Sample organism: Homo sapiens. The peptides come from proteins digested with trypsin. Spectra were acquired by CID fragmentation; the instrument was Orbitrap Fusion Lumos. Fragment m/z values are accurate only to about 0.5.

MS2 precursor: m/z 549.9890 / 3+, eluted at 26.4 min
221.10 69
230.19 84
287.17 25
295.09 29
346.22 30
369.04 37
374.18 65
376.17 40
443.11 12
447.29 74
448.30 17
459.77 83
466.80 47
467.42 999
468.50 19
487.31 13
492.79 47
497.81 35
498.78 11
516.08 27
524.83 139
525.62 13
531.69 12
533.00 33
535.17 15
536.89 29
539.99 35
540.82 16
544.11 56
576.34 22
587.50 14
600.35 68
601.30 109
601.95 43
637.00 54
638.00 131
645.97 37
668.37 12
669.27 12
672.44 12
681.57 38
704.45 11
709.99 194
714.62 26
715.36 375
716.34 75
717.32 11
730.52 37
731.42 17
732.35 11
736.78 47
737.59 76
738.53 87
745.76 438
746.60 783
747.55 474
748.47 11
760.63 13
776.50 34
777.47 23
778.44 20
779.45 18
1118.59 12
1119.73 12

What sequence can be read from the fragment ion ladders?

A neutral mass of 1646.945 Da follows from the precursor at m/z 549.9890 with charge 3+.

y series (read from the C-terminus; start 19.018, water plus a proton):
y1 376.17: +357.15 = K(+229.16)
y2 447.29: +71.12 = A
y3 576.34: +129.05 = E
The last y ion falls 1071.61 short of MH+, which corresponds to a gap of unknown composition

Starting from a proton (1.007), the b series reads from the N-terminus:
b1 287.17: +286.16 = G with the terminal +229.16
b2 374.18: +87.01 = S
b4 600.35: +226.17 = possibly E + P, or L/I + L/I (order not shown)
b5 715.36: +115.01 = D

Across the two ladders, b 715.36 to the complement of y 576.34: 357.26 = K(+229.16)

What the steps support is (tmt)-GS[226.17 Da]DK(tmt)EAK(tmt); they leave the rest open.

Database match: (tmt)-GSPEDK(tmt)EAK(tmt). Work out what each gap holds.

- PE: calculated 226.095, observed 226.17
Total: 1646.945 Da calculated, 1646.945 Da from the precursor.

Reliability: high, 99%
Peak assignments:
y4^2	467.42
b5	715.36
y5^2	524.83
y7^2	638.00
b7^2	601.30
b5+i	716.34
y2	447.29
b4	600.35
b2	374.18
b8^2	637.00
y1	376.17
y8^2	681.57
a2	346.22
b6^2	536.89
b1	287.17
y3	576.34
y2+i	448.30